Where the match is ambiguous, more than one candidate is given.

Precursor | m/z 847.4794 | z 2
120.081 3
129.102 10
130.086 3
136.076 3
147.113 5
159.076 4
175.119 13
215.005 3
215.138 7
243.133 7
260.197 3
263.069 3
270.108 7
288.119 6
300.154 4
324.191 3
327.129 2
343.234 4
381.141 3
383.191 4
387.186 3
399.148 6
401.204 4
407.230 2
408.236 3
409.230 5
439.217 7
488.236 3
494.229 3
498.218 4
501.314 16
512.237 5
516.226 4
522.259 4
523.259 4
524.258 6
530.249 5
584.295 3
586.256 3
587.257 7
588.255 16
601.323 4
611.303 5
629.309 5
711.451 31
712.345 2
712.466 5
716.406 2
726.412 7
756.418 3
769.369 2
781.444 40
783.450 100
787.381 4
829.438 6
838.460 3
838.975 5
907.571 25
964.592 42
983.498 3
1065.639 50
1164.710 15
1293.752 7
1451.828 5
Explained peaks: y10 at 1065.639; y9 at 964.592; y6 at 711.451; y8 at 907.571; y4 at 501.314; y11 at 1164.710; y1 at 175.119; y14++ at 726.412; b2 at 243.133; a2 at 215.138; int(EGT-H2O) at 270.108; y12 at 1293.752; int(EGT) at 288.119; b5-H2O at 512.237; b5 at 530.249; b6-H2O at 611.303; y14 at 1451.828; b6 at 629.309; a6 at 601.323; b3 at 300.154; b4-H2O at 383.191; b4 at 401.204; b8 at 787.381; int(GT) at 159.076; int(GTEV) at 387.186; b10 at 983.498; b8-H2O at 769.369; b7-H2O at 712.345
Top candidate: LEGTEVTGPVPLPTKR - 0.99
Modifications: none
Theoretical neutral mass: 1692.9410 Da
Precursor error: +1.9 ppm
Cleavages seen: 10 of 15
Neutral mass: 1692.944 Da

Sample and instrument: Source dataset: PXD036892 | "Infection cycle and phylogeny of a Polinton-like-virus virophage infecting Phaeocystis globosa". Viral lysates: SDS lysis, SDS-PAGE and in-gel trypsin digestion, 60 min gradient. Cells: SDS lysis, bead beating and sonication, S-Trap in-solution trypsin digestion, 120 min gradient. Nano-LC-MS/MS on Q Exactive Plus or HF, positive mode, data-dependent HCD. The sample: method: Q Exactive HF. The enzyme used for digestion was trypsin. Peptides were fragmented with HCD.